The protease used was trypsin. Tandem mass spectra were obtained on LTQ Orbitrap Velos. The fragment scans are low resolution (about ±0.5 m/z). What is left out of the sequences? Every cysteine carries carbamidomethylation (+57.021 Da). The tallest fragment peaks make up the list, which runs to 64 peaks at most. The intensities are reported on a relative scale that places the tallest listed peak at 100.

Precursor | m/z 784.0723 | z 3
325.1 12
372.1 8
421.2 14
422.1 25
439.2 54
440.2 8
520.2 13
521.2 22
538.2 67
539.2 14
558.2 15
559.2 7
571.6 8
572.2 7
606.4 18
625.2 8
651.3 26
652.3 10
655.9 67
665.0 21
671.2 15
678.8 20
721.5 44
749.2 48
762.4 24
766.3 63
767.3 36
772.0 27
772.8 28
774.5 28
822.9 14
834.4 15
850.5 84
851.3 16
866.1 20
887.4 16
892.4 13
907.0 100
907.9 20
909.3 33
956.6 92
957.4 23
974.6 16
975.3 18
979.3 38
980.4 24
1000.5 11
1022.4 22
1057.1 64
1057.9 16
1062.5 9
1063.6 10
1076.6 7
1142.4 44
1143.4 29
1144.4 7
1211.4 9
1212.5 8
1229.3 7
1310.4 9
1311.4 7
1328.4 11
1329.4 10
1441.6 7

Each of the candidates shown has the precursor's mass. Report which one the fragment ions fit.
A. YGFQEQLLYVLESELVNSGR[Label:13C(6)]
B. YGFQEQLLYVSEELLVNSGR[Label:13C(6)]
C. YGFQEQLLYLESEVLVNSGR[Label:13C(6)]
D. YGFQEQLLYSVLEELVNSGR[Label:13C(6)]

Final answer: D, YGFQEQLLYSVLEELVNSGR[Label:13C(6)].

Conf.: 0.99
Annotation:
325.1	y3 +SGR[Label:13C(6)]
439.2	y4 +N
538.2	y5 +V
651.3	y6 +L
909.3	y8 +EE
1022.4	y9 +L
625.2	b5
866.1	b7 +QL
979.3	b8 +L
1142.4	b9 +Y
571.6	b9(2+)
1229.3	b10 +S
1328.4	b11 +V
665.0	b11(2+)
1441.6	b12 +L
721.5	b12(2+)
850.5	b14(2+) +EE
907.0	b15(2+) +L
956.6	b16(2+) +V
1057.1	b18(2+) +NS
422.1	y4-NH3
520.2	y5-H2O
521.2	y5-NH3
1211.4	b10-H2O
606.4	b10-H2O(2+)
1310.4	b11-H2O
655.9	b11-H2O(2+)
1076.6	b19-H2O(2+)
440.2	y4 isotope
539.2	y5 isotope
652.3	y6 isotope
980.4	b8 isotope
1143.4	b9 isotope
1212.5	b10-H2O isotope
1311.4	b11-H2O isotope
1329.4	b11 isotope